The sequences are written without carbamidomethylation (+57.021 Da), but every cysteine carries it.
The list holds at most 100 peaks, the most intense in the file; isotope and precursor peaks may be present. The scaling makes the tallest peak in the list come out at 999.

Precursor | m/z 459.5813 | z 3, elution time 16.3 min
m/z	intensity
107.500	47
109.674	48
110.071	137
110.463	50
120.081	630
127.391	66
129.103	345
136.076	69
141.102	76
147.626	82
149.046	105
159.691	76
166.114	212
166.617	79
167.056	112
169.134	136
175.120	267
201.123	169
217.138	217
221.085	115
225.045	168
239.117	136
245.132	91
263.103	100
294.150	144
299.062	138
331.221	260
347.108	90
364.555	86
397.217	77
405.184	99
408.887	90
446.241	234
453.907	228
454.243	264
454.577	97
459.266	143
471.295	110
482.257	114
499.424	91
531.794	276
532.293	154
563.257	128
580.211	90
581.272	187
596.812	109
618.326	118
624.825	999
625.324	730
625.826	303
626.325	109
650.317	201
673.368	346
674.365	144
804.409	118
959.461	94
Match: KGEVGFLAEDRR
Reliability: 0.99
Also possible: none found
PTMs: none
Chemical formula: C59H97N19O19
Precursor error: +0.9 ppm
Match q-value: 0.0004
Source protein: DNA-binding protein SMUBP-2 (IGHMBP2, P38935)
Protein's organism: Homo sapiens
Observed mass: 1375.722 Da
Residues whose order the peaks leave open: G2-E3, G5-F6, L7-E9
Interpreted peaks: 175.120 is y1 +R | 331.221 is y2 +R | 166.114 is y2^2 | 446.241 is y3 +D | 482.257 is y8^2 | 531.794 is y9^2 +V | 624.825 is y11^2 +GE | 618.326 is b6 | 397.217 is b4-17 | 453.907 is p-17^3 | 120.081 is immonium F | 166.617 is y2^2 13C | 454.243 is p-17^3 13C | 454.577 is p-17^3 13C2 | 532.293 is y9^2 13C | 625.324 is y11^2 13C | 625.826 is y11^2 13C2 | 626.325 is y11^2 13C3

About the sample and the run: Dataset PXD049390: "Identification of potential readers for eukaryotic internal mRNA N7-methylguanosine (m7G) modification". Species of origin: Homo sapiens. The sample: strain: HepG2; material: cell lysate; extract: biotinylated RNA probe streptavidin pull-down; fraction: gel band 03. Peptides were generated by digestion with trypsin. For these measurements the instrument was Orbitrap Fusion Lumos.